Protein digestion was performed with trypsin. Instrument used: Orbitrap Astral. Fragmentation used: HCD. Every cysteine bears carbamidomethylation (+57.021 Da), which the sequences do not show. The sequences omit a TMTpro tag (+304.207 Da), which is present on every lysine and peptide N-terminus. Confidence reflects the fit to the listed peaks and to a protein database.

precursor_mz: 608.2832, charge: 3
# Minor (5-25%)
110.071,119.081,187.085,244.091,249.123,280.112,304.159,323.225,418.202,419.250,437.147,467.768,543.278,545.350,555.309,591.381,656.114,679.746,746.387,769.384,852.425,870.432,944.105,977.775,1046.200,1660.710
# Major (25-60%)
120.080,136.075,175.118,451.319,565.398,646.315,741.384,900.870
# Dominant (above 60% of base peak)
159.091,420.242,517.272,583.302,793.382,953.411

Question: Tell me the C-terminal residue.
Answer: That is arginine (R).

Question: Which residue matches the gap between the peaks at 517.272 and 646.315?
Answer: Here the gap is 129.043, a match for glutamate (E) with its residue mass of 129.043.

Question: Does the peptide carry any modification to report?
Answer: Negative.

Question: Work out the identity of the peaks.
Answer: y1 (175.118), y2 (304.159), y3 (418.202), y4 (517.272), y5 (646.315), y6 (793.382), y7 (953.411), b1 (420.242), b2 (583.302), b3 (769.384), b4 (870.432), b4-H2O (852.425), a2 (555.309), a3 (741.384), int(NE) (244.091), int(CFE) (437.147), immonium F (120.080), immonium Y (136.075), immonium W (159.091)

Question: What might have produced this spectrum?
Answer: DYWTCFEVNER (confidence 0.99)

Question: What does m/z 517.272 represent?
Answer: The ion y4 accounts for m/z 517.272: the last 4 residues (VNER), charge 1+.

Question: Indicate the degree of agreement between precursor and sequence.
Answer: Calculation gives m/z 608.2845, hence an error of -2.1 ppm.

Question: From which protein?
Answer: Arf-GAP with Rho-GAP domain, ANK repeat and PH domain-containing protein 1 (ARAP1, Q96P48), residues 1218 to 1228.

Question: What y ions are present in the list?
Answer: y1, y2, y3, y4, y5, y6 and y7.